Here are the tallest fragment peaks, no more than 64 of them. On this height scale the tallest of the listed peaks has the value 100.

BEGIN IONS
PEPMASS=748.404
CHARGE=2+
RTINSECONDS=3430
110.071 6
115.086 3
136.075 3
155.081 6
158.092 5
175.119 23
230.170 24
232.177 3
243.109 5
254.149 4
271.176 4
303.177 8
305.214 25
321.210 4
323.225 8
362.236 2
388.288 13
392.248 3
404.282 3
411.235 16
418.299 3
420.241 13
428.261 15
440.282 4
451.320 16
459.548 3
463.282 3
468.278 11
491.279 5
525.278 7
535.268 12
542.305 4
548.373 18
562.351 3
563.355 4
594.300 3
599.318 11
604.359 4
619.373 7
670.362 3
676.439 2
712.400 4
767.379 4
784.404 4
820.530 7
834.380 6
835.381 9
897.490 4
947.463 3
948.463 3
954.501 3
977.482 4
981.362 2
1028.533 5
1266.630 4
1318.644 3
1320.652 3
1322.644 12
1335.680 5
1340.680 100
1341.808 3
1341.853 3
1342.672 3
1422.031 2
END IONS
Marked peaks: 175.119 = y1 +R | 428.261 = y4 +PGV | 542.305 = y5 +N | 670.362 = y6 +Q | 784.404 = y7 +N | 897.490 = y8 +I | 1028.533 = y9 +M | 468.278 = b1 +[+304.2071]-Y | 599.318 = b2 +M | 712.400 = b3 +I | 954.501 = b5 +NQ | 158.092 = y1-NH3 | 411.235 = y4-NH3 | 525.278 = y5-NH3 | 767.379 = y7-NH3 | 440.282 = a1 | 254.149 = int(PGV) | 136.075 = Imm-Y | 305.214 = whole tag
Shortlist:
1. [+304.2071]-YMINQNPGVR 0.99
Mods: a TMTpro tag on the N-terminus; Bonds covered: 7 of 9; Measured neutral mass: 1494.793 Da; Order taken from the database: P7-V9

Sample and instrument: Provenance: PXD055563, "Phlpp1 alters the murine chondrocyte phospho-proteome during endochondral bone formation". Sampled organism(s): Mus musculus. Conditions of this sample: material: chondrocytes; extract: total protein (unenriched); fraction: 08. The proteins were cleaved with trypsin. Note that the instrument was Orbitrap Fusion Lumos.